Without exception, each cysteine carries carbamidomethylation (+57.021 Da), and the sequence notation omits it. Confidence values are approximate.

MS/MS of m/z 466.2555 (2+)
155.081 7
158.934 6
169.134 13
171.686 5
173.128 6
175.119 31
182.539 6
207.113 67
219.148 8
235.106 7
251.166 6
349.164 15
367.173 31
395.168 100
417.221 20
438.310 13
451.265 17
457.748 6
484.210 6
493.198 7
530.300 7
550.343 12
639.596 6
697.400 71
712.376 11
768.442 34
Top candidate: YAFVYIR (confidence 99%)
Modified residues: none | Elemental formula: C47H66N10O10 | Precursor mass error: +0.1 ppm | From protein: Nucleolar complex protein 2 homolog (pro-2, O17580) | Protein positions: 376-382 | Neutral mass: 930.496 Da
Ion assignments:
155.081 7 unknown
158.934 6 unknown
169.134 13 unknown
171.686 5 unknown
173.128 6 unknown
175.119 31 y(1)
182.539 6 unknown
207.113 67 a(2)
219.148 8 unknown
235.106 7 b(2)
251.166 6 unknown
349.164 15 unknown
367.173 31 unknown
395.168 100 unknown
417.221 20 unknown
438.310 13 unknown
451.265 17 y(3)
457.748 6 precursor-17^2+
484.210 6 unknown
493.198 7 unknown
530.300 7 unknown
550.343 12 y(4)
639.596 6 unknown
697.400 71 y(5)
712.376 11 unknown
768.442 34 y(6)

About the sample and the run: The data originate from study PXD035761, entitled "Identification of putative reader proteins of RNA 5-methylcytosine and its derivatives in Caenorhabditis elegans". The sample under study is from Caenorhabditis elegans. Recorded for this sample: material: whole worm lysate, RNA bait pulldown; time: gravid adult; medium: NGM plates with E. coli HB101. The enzyme used for digestion was trypsin. For these measurements the instrument was Q Exactive. Processing: isotope clusters collapsed and converted to charge 1; other peaks left as measured.